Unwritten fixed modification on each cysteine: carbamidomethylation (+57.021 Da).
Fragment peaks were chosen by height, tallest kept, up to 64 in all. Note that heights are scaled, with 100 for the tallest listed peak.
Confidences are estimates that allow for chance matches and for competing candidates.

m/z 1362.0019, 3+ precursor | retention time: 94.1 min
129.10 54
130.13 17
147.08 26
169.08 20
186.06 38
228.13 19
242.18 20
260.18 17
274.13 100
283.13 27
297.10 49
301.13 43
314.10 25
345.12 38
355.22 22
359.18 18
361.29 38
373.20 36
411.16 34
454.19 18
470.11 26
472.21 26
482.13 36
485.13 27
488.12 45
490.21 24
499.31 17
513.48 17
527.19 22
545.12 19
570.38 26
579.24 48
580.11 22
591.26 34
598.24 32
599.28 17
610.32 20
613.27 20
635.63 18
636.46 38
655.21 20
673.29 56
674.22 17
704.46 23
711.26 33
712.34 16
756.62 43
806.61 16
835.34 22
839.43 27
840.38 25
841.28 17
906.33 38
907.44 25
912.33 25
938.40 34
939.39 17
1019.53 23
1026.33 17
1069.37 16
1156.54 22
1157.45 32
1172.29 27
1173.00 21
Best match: TGDVDGKPAAGGMLLQVMPAQNAQAEDFDHLAMLTETIK
Confidence: secure
Modified residues: none
Error: +2.1 ppm
Intensity explained: 54%
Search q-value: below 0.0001
Neutral mass: 4082.984 Da
Residues the ladder does not order: T1-D3, P8-A10, L14-Q16, V17-M18, P19-D29, H30-L31
Assignments: y1-H2O 129.10, y1 147.08, y2-H2O 242.18, y2 260.18, b3 274.13, b4-H2O 355.22, y3 361.29, b4 373.20, b5-H2O 470.11, y4-H2O 472.21, b11^2 485.13, b5 488.12, y4 490.21, b6-H2O 527.19, b6 545.12, b13^2 or y10^2 579.24, y5 591.26, b7-H2O 655.21, b7 673.29, b7+i 674.22, y6 704.46, b16^2 756.62, y7 835.34, y8 906.33, y8+i 907.44, b10 912.33, y9 or b21^2 1019.53, b12 1026.33, y10 1156.54, b13 1157.45, y21^2 1172.29

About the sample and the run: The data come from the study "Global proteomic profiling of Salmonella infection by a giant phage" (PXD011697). The biological source of the sample is Salmonella phage SPN3US. Recorded for this sample: material: cells; medium: M9CA medium with glucose. Protein cleavage by trypsin. Instrument for these spectra: Orbitrap Fusion Lumos. Expect fragment mass errors of up to 0.5 m/z.